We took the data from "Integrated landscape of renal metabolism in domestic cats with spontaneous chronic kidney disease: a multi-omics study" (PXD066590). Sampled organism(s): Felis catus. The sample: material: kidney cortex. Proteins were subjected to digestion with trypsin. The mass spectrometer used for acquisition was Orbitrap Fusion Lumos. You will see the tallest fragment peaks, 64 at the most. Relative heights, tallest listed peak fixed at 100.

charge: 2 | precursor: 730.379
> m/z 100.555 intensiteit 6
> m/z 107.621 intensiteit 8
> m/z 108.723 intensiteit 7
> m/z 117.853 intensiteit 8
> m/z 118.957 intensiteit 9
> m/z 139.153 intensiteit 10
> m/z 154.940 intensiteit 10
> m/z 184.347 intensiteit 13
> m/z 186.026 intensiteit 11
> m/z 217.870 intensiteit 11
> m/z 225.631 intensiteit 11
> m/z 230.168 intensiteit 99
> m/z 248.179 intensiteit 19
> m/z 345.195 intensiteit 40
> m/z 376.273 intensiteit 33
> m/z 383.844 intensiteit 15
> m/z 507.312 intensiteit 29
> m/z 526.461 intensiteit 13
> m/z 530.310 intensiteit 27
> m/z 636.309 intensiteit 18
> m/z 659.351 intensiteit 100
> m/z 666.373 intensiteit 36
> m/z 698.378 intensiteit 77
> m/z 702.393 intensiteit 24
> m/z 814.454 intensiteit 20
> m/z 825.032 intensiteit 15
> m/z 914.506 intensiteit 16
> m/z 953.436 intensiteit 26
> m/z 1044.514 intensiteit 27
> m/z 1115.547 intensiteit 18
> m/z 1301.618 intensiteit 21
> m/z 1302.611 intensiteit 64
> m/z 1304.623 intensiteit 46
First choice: [TMT6plex]-DAGYSTEMK[TMT6plex] (0.99)
Modifications: a TMT 6/10/11-plex tag on the N-terminus and a TMT 6/10/11-plex tag on K9 | Theoretical neutral mass: 1458.7430 Da | Share of listed intensity explained: 33% | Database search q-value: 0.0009 | Species: Felis catus | Precursor neutral mass: 1458.743 Da | Residues whose order the peaks leave open: G3-Y4, S5-E7
Identified fragments: 230.17 whole tag, 345.20 b1+, 376.27 y1+, 507.31 y2+, 636.31 b4+, 953.44 b7+, 1044.51 y7+, 1115.55 y8+